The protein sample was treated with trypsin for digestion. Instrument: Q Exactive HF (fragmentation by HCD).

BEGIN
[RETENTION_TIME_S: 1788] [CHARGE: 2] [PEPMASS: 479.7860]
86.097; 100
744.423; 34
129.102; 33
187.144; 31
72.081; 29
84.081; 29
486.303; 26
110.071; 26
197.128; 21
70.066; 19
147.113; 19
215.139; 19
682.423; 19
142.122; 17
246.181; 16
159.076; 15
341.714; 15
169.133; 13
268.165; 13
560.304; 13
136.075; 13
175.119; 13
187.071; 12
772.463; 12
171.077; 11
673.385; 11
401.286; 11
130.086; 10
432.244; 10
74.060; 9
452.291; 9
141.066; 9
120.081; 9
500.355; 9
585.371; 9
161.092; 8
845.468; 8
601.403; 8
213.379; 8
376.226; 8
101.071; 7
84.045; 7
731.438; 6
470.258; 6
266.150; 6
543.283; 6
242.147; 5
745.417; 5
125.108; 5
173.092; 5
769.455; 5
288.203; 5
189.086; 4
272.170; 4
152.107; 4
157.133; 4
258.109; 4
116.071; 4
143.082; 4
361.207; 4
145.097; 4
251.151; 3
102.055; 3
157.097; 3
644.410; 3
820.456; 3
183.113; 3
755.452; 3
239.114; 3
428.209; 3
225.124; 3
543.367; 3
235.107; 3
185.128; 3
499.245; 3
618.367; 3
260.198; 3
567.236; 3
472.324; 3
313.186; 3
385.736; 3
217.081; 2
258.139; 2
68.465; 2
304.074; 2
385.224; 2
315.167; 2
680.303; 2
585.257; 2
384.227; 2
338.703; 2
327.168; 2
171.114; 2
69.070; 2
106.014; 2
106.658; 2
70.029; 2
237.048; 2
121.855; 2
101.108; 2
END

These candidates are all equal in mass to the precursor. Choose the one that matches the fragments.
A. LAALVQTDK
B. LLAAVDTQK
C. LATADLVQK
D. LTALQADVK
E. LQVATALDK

Candidate D, LTALQADVK. Per candidate, the matched b and y ions number 3 for A, 3 for B, 4 for C, 9 for D and 3 for E.

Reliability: probable
Explained peaks: 147.11: y1, 246.18: y2, 361.21: y3, 432.24: y4, 560.30: y5, 673.39: y6, 744.42: y7, 845.47: y8, 215.14: b2, 129.10: y1-H2O, 130.09: y1-NH3, 197.13: b2-H2O, 268.17: b3-H2O, 187.14: a2, 313.19: ALQ internal, 72.08: V immonium, 74.06: T immonium, 84.05: Q-NH3 immonium, 84.08: K-NH3 immonium, 86.10: L/I immonium, 101.07: Q immonium, 101.11: K immonium